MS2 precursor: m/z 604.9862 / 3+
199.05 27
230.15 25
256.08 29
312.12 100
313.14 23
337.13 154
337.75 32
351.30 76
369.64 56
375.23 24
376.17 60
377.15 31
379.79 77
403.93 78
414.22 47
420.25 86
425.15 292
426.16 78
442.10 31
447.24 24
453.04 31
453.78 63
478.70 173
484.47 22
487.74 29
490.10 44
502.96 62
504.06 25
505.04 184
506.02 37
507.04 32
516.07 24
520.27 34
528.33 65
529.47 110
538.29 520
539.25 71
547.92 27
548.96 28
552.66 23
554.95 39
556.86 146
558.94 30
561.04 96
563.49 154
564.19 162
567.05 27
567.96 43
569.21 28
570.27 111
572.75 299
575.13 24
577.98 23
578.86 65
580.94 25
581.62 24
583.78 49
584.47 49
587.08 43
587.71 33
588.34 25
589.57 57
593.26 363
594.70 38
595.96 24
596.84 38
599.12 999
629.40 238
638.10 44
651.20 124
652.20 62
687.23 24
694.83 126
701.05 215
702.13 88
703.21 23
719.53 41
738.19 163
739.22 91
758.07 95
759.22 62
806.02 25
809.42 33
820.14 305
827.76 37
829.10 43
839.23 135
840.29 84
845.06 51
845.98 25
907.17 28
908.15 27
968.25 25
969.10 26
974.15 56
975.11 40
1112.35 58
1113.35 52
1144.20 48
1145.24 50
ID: [TMT6plex]-DC[Carbamidomethyl]PVGSETSLIIHR 0.99
Monoisotopic mass: 1811.9403 Da
Error: -1.9 ppm
Matched intensity: 55%
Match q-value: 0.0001
Assigned peaks: 312.12 y2, 420.25 y7^2, 425.15 y3, 426.16 y3 M+1, 478.70 b7-18^2, 505.04 b2, 506.02 b2 M+1, 538.29 b8^2 or y4, 556.86 y10^2, 572.75 b9-18^2, 599.12 parent-18^3, 651.20 y5, 652.20 y5 M+1, 694.83 b11^2, 701.05 b4, 702.13 b4 M+1, 738.19 y6, 739.22 y6 M+1, 758.07 b5, 820.14 b13^2, 839.23 y7, 840.29 y7 M+1, 845.06 b6, 845.98 b6 M+1, 968.25 y8, 974.15 b7, 975.11 b7 M+1, 1112.35 y10, 1113.35 y10 M+1

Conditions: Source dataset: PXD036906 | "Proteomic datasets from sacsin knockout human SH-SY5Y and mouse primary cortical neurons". Source species: Mus musculus. Proteins were cut into peptides with trypsin. Fragmentation was carried out by CID. Fragment masses are of low resolution, good to about 0.5 m/z.